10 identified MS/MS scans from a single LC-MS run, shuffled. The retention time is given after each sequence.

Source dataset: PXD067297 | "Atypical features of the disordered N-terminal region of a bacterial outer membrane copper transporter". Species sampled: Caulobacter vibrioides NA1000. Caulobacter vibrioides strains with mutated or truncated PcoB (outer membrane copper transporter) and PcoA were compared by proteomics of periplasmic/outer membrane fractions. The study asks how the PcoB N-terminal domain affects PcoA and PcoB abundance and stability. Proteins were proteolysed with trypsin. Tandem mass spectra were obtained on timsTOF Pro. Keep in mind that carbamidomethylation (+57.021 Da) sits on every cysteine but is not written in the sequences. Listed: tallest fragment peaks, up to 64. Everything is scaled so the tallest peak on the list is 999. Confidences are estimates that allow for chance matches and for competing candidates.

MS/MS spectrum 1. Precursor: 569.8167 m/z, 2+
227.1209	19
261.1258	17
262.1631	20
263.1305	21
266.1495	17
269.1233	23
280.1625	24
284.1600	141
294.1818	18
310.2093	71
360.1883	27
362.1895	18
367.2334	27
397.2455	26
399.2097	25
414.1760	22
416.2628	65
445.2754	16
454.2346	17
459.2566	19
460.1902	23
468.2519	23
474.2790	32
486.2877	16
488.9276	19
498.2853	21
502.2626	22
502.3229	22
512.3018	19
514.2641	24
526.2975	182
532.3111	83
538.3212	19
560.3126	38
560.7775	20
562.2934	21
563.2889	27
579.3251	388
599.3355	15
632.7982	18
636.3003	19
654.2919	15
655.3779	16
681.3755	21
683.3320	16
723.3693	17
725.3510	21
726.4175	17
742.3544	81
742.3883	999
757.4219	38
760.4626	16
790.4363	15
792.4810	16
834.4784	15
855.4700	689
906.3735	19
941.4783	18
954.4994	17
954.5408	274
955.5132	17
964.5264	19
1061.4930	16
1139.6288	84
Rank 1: SPVLYYLQR (99%)
Peak identities: {"266.1495": "b3-18", "284.1600": "b3", "397.2455": "b4", "416.2628": "y3", "526.2975": "y8^2", "532.3111": "a5", "560.3126": "b5", "562.2934": "y4-17", "579.3251": "y4", "723.3693": "b6", "725.3510": "y5-17", "742.3883": "y5", "855.4700": "y6", "954.5408": "y7", "964.5264": "b8"}
Eluted at 36.4 min

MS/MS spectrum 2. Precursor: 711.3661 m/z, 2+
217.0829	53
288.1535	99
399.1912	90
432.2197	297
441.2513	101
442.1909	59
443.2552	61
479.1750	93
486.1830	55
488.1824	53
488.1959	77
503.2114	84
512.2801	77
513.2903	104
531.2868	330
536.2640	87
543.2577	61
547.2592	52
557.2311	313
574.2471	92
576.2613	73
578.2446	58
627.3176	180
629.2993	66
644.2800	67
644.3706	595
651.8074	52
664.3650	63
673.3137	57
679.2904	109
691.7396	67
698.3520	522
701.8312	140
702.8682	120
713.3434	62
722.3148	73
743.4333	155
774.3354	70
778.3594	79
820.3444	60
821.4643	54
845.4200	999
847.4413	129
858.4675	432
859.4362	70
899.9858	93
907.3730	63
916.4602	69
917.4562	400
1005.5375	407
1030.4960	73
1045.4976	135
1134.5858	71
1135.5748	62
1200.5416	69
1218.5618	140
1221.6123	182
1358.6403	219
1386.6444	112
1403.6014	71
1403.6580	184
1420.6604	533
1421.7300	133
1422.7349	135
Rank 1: SLSEFDVLVEQR (99%)
Peak identities: {"288.1535": "b3", "399.1912": "b4-18", "432.2197": "y3", "479.1750": "int. SEFD", "531.2868": "y4", "644.3706": "y5", "679.2904": "b6", "743.4333": "y6", "778.3594": "b7", "858.4675": "y7", "1005.5375": "y8", "1134.5858": "y9", "1221.6123": "y10", "1421.7300": "prec", "1422.7349": "prec M+1"}
Another precursor seems to contribute: TTGDQAFADAFFK, 2+, precursor 709.83. Ions: y3 441.2513, b5 503.2114, b6 574.2471, y6 698.3520, y7 845.4200, b9 907.3730
Eluted at 43.1 min

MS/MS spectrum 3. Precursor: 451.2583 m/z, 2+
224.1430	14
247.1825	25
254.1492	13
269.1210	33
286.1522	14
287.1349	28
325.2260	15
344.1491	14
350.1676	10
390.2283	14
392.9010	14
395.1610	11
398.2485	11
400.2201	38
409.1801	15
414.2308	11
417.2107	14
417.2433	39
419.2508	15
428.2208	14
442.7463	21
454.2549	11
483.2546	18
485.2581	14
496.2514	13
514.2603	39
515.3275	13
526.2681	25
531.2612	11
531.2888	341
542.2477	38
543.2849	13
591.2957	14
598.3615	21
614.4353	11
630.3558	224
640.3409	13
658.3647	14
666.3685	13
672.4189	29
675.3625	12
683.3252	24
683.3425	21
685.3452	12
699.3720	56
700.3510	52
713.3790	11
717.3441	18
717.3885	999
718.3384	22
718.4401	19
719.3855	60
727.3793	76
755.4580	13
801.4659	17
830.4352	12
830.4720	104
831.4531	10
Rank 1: ALSVNLER (99%)
Peak identities: {"254.1492": "b3-18", "286.1522": "y2-18", "287.1349": "y2-17", "400.2201": "y3-17", "417.2433": "y3", "442.7463": "prec-17^2", "514.2603": "y4-17", "531.2888": "y4", "598.3615": "b6", "630.3558": "y5", "699.3720": "y6-18", "717.3885": "y6", "830.4720": "y7"}
Eluted at 26.5 min

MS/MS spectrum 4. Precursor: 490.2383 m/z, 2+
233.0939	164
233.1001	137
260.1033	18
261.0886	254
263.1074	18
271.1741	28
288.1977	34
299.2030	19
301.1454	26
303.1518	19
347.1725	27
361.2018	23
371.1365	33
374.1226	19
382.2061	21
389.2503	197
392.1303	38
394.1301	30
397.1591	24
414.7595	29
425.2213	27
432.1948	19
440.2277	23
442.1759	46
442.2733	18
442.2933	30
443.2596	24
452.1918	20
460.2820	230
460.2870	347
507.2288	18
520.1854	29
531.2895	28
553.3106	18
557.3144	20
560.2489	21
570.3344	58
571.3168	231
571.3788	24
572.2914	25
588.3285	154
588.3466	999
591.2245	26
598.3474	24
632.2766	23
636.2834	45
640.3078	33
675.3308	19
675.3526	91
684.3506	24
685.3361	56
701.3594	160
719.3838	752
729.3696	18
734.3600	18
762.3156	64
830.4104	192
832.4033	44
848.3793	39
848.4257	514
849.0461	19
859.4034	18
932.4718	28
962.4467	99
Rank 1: MEMQATLR (99%)
Peak identities: {"233.0939": "a2", "260.1033": "int. MQ", "261.0886": "b2", "271.1741": "y2-17", "288.1977": "y2", "374.1226": "b3-18", "389.2503": "y3", "392.1303": "b3", "442.2733": "y4-18", "443.2596": "y4-17", "460.2870": "y4", "520.1854": "b4", "570.3344": "y5-18", "571.3168": "y5-17", "588.3466": "y5", "591.2245": "b5", "719.3838": "y6", "830.4104": "y7-18", "848.4257": "y7"}
Eluted at 23.3 min

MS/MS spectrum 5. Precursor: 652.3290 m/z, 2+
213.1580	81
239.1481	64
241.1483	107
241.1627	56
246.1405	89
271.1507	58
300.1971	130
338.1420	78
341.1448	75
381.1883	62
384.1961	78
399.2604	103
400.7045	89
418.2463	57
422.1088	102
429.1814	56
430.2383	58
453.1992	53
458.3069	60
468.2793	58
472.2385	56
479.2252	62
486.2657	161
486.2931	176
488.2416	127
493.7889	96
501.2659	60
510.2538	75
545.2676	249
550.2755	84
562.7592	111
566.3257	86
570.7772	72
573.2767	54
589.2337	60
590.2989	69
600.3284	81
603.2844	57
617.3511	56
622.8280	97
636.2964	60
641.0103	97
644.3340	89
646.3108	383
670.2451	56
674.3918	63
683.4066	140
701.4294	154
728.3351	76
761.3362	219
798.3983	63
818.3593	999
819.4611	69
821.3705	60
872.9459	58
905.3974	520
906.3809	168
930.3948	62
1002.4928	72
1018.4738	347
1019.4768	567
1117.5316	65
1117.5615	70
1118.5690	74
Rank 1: SVVISGDTGPSER (99%)
Peak identities: {"213.1580": "int. VI", "399.2604": "b4", "453.1992": "y9^2", "468.2793": "b5-18", "486.2931": "b5", "488.2416": "y4", "545.2676": "y5", "550.2755": "y11-18^2", "646.3108": "y6", "761.3362": "y7", "798.3983": "b9-18", "818.3593": "y8", "905.3974": "y9", "1018.4738": "y10", "1117.5615": "y11", "1118.5690": "y11 M+1"}
Eluted at 19.7 min

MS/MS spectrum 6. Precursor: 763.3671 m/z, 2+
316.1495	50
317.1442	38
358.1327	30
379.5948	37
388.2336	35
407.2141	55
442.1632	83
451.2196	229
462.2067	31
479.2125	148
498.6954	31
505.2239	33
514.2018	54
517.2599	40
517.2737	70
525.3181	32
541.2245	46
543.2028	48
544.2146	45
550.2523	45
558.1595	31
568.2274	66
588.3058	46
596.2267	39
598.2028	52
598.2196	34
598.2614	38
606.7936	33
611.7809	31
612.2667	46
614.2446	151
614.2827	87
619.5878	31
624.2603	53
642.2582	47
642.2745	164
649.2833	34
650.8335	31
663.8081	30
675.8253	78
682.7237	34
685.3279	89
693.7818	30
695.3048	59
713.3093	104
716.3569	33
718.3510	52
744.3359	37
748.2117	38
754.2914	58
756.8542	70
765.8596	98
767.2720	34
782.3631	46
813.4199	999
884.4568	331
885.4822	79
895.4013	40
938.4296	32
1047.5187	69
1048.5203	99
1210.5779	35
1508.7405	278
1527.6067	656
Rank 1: VTDYYAPQAEGGVR (99%)
Peak identities: {"316.1495": "b3", "388.2336": "y4", "407.2141": "y8^2", "442.1632": "int. DYY", "451.2196": "a4", "479.2125": "b4", "517.2737": "y5", "588.3058": "y6", "614.2827": "a5", "624.2603": "b5-18", "642.2745": "b5", "695.3048": "b6-18", "713.3093": "b6", "716.3569": "y7", "813.4199": "y8", "884.4568": "y9", "938.4296": "b8", "1047.5187": "y10", "1210.5779": "y11"}
Eluted at 23.3 min

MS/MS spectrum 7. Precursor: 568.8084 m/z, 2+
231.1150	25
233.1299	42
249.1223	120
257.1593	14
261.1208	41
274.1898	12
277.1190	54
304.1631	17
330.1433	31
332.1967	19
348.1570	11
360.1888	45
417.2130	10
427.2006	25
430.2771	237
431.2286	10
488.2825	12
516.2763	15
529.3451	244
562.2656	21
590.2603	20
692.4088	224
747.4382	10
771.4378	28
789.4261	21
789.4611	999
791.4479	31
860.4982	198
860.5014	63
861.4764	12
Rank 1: EFAPYVGVVR (99%)
Peak identities: {"233.1299": "int. PY-28", "249.1223": "a2", "257.1593": "y2-17", "261.1208": "int. PY", "274.1898": "y2", "277.1190": "b2", "330.1433": "b3-18", "348.1570": "b3", "360.1888": "int. PYV", "417.2130": "int. PYVG", "427.2006": "b4-18", "430.2771": "y4", "431.2286": "int. APYV", "529.3451": "y5", "590.2603": "b5-18", "692.4088": "y6", "789.4611": "y7", "860.4982": "y8"}
Eluted at 36.1 min

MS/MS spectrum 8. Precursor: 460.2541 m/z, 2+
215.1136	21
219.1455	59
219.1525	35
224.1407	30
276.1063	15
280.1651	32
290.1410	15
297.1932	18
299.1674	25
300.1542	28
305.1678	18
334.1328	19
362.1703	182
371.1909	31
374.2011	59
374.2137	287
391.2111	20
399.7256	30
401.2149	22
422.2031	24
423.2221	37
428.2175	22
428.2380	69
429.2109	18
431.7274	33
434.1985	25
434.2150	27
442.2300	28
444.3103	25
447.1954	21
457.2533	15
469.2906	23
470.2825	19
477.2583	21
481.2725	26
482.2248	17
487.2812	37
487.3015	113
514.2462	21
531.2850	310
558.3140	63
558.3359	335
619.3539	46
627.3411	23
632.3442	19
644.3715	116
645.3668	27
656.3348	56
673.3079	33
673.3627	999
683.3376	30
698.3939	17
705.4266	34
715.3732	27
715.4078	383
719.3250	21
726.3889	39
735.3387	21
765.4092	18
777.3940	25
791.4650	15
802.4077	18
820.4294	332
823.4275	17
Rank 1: VFDAIAAGR (99%)
Peak identities: {"215.1136": "y2-17", "300.1542": "int. DAI", "362.1703": "b3", "371.1909": "int. DAIA", "374.2137": "y4", "487.3015": "y5", "558.3359": "y6", "656.3348": "y7-17", "673.3627": "y7", "820.4294": "y8"}
Eluted at 26.6 min

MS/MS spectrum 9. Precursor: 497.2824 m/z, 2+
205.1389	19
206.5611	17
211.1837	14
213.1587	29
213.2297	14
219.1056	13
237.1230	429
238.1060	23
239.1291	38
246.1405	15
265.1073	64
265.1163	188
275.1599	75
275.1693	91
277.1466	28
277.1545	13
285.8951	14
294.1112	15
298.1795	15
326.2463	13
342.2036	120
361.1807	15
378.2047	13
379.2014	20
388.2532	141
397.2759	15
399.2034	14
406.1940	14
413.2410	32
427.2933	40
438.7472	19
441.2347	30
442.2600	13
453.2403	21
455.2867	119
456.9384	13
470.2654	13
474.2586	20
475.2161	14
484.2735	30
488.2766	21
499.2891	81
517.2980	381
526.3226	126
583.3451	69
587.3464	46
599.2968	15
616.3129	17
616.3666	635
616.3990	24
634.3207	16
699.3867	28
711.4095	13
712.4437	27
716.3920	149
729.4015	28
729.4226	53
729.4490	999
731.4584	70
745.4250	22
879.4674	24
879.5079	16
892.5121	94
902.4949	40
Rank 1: TYLVELAGK (99%)
Peak identities: {"213.1587": "int. LV", "237.1230": "a2", "265.1163": "b2", "275.1693": "y3", "277.1545": "int. YL", "342.2036": "int. LVE", "378.2047": "b3", "388.2532": "y4", "413.2410": "int. VELA", "455.2867": "int. LVEL", "488.2766": "prec-18^2", "499.2891": "y5-18", "517.2980": "y5", "616.3666": "y6", "729.4490": "y7", "892.5121": "y8"}
Eluted at 33.3 min

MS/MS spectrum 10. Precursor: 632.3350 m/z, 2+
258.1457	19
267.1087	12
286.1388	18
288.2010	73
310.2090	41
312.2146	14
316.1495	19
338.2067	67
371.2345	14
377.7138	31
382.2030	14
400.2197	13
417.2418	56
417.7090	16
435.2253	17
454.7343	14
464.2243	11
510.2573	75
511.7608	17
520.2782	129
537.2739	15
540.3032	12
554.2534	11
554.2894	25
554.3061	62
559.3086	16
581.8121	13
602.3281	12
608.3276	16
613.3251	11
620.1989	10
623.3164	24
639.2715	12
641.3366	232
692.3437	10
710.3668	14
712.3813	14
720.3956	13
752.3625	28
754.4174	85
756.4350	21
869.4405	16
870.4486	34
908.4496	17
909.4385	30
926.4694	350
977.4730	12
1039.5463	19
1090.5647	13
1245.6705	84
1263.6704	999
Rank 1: (pyro)-QLLGDISHELR (99%)
Peak identities: {"267.1087": "int. HE", "286.1388": "int. LGD", "288.2010": "y2", "310.2090": "a3", "316.1495": "int. DIS", "338.2067": "b3", "377.7138": "y6^2", "400.2197": "y3-17", "417.2418": "y3", "435.2253": "y7^2", "454.7343": "y8-18^2", "510.2573": "b5", "511.7608": "y9-17^2", "520.2782": "y9^2", "537.2739": "y4-17", "554.3061": "y4", "623.3164": "y5-18", "641.3366": "y5", "710.3668": "b7", "754.4174": "y6", "869.4405": "y7", "908.4496": "y8-18", "909.4385": "y8-17", "926.4694": "y8", "1039.5463": "y9", "1263.6704": "prec"}
Eluted at 45.0 min